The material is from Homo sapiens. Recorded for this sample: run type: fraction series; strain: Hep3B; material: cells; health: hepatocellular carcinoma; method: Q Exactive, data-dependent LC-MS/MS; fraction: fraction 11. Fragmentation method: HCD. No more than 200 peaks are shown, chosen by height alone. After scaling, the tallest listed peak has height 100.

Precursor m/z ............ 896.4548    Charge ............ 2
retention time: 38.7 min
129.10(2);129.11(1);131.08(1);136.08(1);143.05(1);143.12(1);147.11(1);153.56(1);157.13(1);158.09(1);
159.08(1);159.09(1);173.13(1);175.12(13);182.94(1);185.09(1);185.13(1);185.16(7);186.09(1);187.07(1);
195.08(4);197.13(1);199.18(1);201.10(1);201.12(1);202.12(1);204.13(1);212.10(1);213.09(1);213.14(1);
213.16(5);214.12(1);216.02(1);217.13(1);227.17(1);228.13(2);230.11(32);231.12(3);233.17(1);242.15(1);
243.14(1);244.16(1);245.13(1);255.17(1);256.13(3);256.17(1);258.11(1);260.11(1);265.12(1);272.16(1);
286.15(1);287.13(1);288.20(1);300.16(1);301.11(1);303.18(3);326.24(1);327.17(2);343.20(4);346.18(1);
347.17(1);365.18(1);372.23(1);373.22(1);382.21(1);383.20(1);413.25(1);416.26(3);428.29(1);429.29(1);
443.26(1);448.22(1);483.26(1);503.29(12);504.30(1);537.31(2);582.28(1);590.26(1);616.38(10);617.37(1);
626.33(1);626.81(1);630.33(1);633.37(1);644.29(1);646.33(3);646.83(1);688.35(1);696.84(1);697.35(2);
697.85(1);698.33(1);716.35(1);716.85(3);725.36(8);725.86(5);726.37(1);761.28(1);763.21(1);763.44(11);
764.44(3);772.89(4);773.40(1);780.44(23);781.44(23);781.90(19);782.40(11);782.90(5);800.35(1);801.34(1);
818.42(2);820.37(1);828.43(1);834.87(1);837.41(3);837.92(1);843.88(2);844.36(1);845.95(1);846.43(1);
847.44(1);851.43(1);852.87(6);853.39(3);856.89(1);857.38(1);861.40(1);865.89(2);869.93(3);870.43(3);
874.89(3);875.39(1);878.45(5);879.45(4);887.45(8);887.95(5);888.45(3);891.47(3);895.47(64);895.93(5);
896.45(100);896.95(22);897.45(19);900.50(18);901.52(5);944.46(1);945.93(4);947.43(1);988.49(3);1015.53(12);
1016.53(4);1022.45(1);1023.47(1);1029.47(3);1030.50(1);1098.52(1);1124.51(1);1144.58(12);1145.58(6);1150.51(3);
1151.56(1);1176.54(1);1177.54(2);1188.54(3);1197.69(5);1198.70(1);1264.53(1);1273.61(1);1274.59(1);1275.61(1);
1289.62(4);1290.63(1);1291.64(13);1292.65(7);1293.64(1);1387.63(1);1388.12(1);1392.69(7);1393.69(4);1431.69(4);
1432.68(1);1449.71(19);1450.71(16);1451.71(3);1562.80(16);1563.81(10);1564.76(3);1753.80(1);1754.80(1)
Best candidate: TQLGTFEDHFLSLQR
Estimated confidence: 0.99
PTMs: none; Molecular formula: C80H122N22O25; Theoretical neutral mass: 1790.8951 Da; Mass error: -0.1 ppm; Share of listed intensity explained: 62%; Backbone bonds with an ion: 13 of 14; From protein: Epidermal growth factor receptor (EGFR, P00533); Organism: Homo sapiens; Order not shown by the fragments: T1-Q2
What each peak is: 129.11 [R immonium] | 131.08 [internal-GT-CO] | 158.09 [y1-NH3] | 159.08 [internal-GT] | 173.13 [internal-LS-CO] | 175.12 [y1] | 201.12 [internal-LS] | 202.12 [a2] | 212.10 [b2-H2O] | 213.09 [b2-NH3] | 230.11 [b2] | 231.12 [b2 M+1] | 242.15 [internal-QL] | 272.16 [internal-LGT] | 286.15 [y2-NH3] | 303.18 [y2] | 343.20 [b3] | 382.21 [b4-H2O] | 383.20 [b4-NH3] | 416.26 [y3] | 483.26 [b5-H2O] | 503.29 [y4] | 504.30 [y4 M+1] | 616.38 [y5] | 630.33 [b6-H2O] | 646.33 [y10 2+] | 646.83 [y10 2+ M+1] | 696.84 [y11 2+] | 697.35 [y11 2+ M+1] | 697.85 [y11 2+ M+2] | 716.35 [y12-H2O 2+] | 716.85 [y12-NH3 2+] | 725.36 [y12 2+] | 725.86 [y12 2+ M+1] | 726.37 [y12 2+ M+2] | 763.44 [y6] | 764.44 [y6 M+1] | 772.89 [y13-H2O 2+] | 773.40 [y13-H2O 2+ M+1] | 781.90 [y13 2+] | 782.40 [y13 2+ M+1] | 782.90 [y13 2+ M+2] | 837.41 [y14-NH3 2+] | 887.45 [p-H2O 2+] | 887.95 [p-H2O 2+ M+1] | 888.45 [p-H2O 2+ M+2] | 896.45 [p 2+] | 896.95 [p 2+ M+1] | 897.45 [p 2+ M+2] | 900.50 [y7] | 1015.53 [y8] | 1016.53 [y8 M+1] | 1029.47 [b9] | 1144.58 [y9] | 1145.58 [y9 M+1] | 1176.54 [b10] | 1273.61 [y10-H2O] | 1289.62 [b11] | 1290.63 [b11 M+1] | 1291.64 [y10] | 1392.69 [y11] | 1393.69 [y11 M+1] | 1431.69 [y12-H2O] | 1449.71 [y12] | 1450.71 [y12 M+1] | 1451.71 [y12 M+2] | 1562.80 [y13] | 1563.81 [y13 M+1]